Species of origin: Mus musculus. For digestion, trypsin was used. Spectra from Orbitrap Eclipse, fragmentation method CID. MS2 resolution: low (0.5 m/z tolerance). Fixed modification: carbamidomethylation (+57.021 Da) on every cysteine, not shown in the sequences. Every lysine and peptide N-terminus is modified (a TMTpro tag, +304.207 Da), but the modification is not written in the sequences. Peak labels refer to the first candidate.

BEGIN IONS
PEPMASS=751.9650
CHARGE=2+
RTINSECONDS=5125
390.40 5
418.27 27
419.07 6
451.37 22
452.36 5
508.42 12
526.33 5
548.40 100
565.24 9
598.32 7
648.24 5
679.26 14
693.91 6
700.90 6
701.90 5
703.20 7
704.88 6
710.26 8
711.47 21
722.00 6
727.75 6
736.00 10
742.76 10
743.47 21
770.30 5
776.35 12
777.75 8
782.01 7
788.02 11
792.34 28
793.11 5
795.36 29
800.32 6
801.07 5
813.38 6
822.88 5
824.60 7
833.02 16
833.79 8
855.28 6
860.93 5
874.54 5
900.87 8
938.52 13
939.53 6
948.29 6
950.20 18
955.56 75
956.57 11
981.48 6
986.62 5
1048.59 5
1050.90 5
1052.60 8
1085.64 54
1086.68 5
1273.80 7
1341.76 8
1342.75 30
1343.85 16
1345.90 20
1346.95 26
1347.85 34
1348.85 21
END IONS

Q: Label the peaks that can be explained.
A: 451.37: y1; 548.40: y2; 711.47: y3; 824.60: y4; 938.52: y5; 1085.64: y6; 418.27: b1; 565.24: b2; 792.34: b4; 955.56: b5; 1052.60: b6; 390.40: a1; 742.76: prec-H2O 2+; 452.36: y1 iso1; 939.53: y5 iso1; 956.57: b5 iso1; 1086.68: y6 iso1

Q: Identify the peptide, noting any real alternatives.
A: IFNLYPK
Match confidence: 0.99

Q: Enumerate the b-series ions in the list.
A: b1, b2, b4, b5 and b6.